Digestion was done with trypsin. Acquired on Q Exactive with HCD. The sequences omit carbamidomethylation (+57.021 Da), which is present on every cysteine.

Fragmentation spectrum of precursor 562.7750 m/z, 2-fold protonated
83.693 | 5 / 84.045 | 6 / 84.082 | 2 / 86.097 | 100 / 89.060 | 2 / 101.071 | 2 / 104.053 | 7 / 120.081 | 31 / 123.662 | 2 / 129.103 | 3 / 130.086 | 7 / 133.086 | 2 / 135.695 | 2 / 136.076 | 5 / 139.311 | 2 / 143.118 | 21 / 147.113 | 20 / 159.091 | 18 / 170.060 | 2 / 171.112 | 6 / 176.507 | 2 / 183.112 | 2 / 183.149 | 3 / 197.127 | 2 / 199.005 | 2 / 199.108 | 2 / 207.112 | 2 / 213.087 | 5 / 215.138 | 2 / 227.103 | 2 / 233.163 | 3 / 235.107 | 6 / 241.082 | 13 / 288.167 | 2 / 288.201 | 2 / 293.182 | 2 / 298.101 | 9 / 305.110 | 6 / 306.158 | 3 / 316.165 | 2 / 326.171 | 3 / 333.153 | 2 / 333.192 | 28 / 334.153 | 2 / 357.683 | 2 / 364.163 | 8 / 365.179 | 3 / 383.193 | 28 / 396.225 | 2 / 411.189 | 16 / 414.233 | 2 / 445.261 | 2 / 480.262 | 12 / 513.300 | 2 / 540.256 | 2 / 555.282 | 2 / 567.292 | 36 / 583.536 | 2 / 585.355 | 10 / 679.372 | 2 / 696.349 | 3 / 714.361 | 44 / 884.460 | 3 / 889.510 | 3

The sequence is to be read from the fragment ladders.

In neutral form, the 2+ precursor at m/z 562.7750 has a mass of 1123.535 Da.

Series: y; read from: C-terminus; start: water plus a proton (19.018):
y1 147.113: +128.095 = K
y2 333.192: +186.079 = W
y3 480.262: +147.070 = F
y4 567.292: +87.030 = S
y5 714.361: +147.069 = F
y7 884.460: +170.099 = maybe A + V, or G + L/I; order not shown
Mass difference, last y ion to MH+: 240.08 = an open gap

Series: b; read from: N-terminus; start: a proton (1.007):
b ion 241.082: +240.075 = an open gap
b ion 298.101: +57.019 = G
b ion 411.189: +113.088 = L/I

Partial sequence: [240.075]GLFSFWK. I and L are not distinguished.

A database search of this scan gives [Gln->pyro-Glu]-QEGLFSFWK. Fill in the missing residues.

[Gln->pyro-Glu]-QE accounts for the 240.075 gap (calc. 240.075).
Total: 1123.534 Da calculated, 1123.535 Da from the precursor.

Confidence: 0.99
Annotated peaks:
- 86.097: imm. L/I
- 714.361: y5
- 567.292: y4
- 120.081: imm. F
- 333.192: y2
- 383.193: a4
- 143.118: internal GL-CO
- 147.113: y1
- 159.091: imm. W
- 411.189: b4
- 241.082: b2
- 480.262: y3
- 298.101: b3
- 130.086: y1-NH3
- 171.112: internal GL
- 235.107: internal FS
- 84.045: a1
- 213.087: a2
- 129.103: y1-H2O
- 884.460: y7
- 696.349: y5-H2O
- 306.158: internal FW-CO
- 316.165: y2-NH3
- 207.112: internal FS-CO
- 334.153: internal FW
- 84.082: imm. K-NH3
- 357.683: y5++
- 101.071: imm. Q
- 414.233: y6++
- 540.256: b5-H2O